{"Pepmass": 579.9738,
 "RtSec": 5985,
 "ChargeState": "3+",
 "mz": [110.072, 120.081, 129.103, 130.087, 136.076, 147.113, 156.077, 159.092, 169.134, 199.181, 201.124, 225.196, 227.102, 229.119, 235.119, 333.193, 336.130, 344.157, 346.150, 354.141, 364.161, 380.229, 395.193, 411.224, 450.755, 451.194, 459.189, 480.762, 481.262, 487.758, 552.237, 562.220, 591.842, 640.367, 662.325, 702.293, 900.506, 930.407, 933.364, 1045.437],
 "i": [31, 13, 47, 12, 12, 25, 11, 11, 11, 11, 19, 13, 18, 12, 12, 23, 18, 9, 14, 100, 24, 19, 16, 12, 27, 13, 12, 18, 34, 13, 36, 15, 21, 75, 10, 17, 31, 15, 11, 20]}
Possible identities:
* M(ox)PVDPPGKPEVIDVTK	90%
Modifications: oxidation on M1
Theoretical neutral mass: 1736.9019 Da
Cleavages seen: 4 of 15
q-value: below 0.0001
Measured neutral mass: 1736.900 Da
Order taken from the database: M1-D4, P6-K8, P9-T15
Peaks accounted for: 129.103 = y1-18; 130.087 = y1-17; 147.113 = y1; 380.229 = int PPGK; 395.193 = b4-64; 450.755 = y8(2+); 459.189 = b4; 591.842 = y11(2+); 640.367 = y12(2+); 900.506 = y8

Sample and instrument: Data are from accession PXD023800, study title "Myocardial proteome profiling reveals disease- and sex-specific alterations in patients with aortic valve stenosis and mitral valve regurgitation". Sample: Homo sapiens. Recorded for this sample: run type: pooled QC; method: Q Exactive HF-X, label-free data-dependent acquisition, unfractionated. The proteins had been digested by trypsin. Precursor fragmentation: HCD.